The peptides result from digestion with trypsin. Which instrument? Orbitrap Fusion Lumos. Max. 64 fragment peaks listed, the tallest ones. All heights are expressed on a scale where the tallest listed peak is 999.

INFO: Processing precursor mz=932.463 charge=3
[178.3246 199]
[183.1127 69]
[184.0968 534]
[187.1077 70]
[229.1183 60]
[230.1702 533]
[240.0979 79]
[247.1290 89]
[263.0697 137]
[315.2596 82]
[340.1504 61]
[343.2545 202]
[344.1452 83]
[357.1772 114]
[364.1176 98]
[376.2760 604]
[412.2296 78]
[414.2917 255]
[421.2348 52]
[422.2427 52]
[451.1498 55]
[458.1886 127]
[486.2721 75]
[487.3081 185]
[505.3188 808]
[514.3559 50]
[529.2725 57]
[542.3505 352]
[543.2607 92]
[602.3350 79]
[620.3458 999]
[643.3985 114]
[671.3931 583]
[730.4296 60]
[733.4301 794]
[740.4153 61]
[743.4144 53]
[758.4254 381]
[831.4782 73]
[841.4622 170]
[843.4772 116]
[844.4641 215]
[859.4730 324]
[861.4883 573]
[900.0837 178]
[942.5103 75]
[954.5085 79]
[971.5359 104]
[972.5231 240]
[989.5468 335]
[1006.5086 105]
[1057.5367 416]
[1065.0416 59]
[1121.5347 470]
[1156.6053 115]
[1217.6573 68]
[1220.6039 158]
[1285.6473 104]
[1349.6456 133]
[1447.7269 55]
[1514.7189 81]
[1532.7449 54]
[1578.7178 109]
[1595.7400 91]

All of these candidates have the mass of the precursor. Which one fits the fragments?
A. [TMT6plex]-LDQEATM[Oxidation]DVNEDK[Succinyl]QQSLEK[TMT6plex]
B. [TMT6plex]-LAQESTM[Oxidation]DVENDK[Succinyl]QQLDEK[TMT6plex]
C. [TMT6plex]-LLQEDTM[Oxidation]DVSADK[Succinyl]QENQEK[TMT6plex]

Best fit: B
Counting the matched b and y ions gives 3 for A, 18 for B and 3 for C.

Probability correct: 0.90
What each peak is:
int VE 229.1183
whole tag 230.1702
int M[Oxidation]D 263.0697
a1+ 315.2596
b1+ 343.2545
int DK[Succinyl] 344.1452
int K[Succinyl]Q 357.1772
int TM[Oxidation]D 364.1176
y1+ 376.2760
b2+ 414.2917
y5-H2O++ 422.2427
int STM[Oxidation]D 451.1498
int NDK[Succinyl] 458.1886
y6-H2O++ 486.2721
y2-H2O+ 487.3081
y2+ 505.3188
a3+ 514.3559
b3+ 542.3505
y3-H2O+ 602.3350
y3+ 620.3458
a4+ 643.3985
b4+ 671.3931
a5+ 730.4296
y4+ 733.4301
b5-H2O+ 740.4153
b5+ 758.4254
a6+ 831.4782
b6-H2O+ 841.4622
y5-H2O+ 843.4772
y5-NH3+ 844.4641
b6+ 859.4730
y5+ 861.4883
b7-CH4SO+ 942.5103
y6-H2O+ 971.5359
y6-NH3+ 972.5231
y6+ 989.5468
b7+ 1006.5086
b8-CH4SO+ 1057.5367
b8+ 1121.5347
b9-CH4SO+ 1156.6053
y7+ 1217.6573
b9+ 1220.6039
b10-CH4SO+ 1285.6473
b10+ 1349.6456
b12-CH4SO+ 1514.7189
b12+ 1578.7178